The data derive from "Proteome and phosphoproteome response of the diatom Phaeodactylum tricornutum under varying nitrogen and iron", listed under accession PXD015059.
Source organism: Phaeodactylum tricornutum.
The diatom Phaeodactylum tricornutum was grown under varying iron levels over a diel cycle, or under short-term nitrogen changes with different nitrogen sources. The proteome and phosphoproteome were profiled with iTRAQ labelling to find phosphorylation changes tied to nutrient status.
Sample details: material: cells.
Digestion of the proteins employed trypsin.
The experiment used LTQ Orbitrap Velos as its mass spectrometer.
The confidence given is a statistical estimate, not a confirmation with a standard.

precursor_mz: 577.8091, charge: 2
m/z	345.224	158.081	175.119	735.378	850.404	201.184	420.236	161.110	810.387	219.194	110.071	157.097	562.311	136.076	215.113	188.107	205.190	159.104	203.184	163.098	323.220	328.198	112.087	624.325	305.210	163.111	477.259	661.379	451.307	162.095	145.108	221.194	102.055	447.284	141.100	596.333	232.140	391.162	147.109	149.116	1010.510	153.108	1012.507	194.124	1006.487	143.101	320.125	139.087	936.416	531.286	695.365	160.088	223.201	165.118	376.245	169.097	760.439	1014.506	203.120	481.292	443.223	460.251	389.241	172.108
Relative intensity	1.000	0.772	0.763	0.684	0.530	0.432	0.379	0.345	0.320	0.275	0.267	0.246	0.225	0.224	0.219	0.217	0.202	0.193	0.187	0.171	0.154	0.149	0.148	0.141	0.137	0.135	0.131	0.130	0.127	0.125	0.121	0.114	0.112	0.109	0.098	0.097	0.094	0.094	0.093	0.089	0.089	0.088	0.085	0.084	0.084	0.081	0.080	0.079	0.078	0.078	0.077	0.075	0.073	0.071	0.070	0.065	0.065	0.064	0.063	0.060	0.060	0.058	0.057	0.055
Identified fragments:
mz,ion
345.224,y3
175.119,y1
735.378,y7
420.236,b1
810.387,b5
215.113,y2-NH3
328.198,y3-NH3
112.087,R-NH3 immonium
624.325,b3
305.210,intact tag
477.259,b2
596.333,a3
232.140,y2
391.162,internal GFAD
531.286,y5
695.365,b4
443.223,y4-NH3
460.251,y4
Proposed peptide: (+304.21)-DGFADLGR, 0.99
Modifications: an iTRAQ 8-plex tag on the N-terminus
Theoretical neutral mass: 1153.6034 Da
Source protein: USP domain-containing protein (PTTT1_LOCUS12765, A0A8J9T909)
Position in protein: 994-1001
Protein's organism: Phaeodactylum tricornutum
Order not fixed by the main ion series: none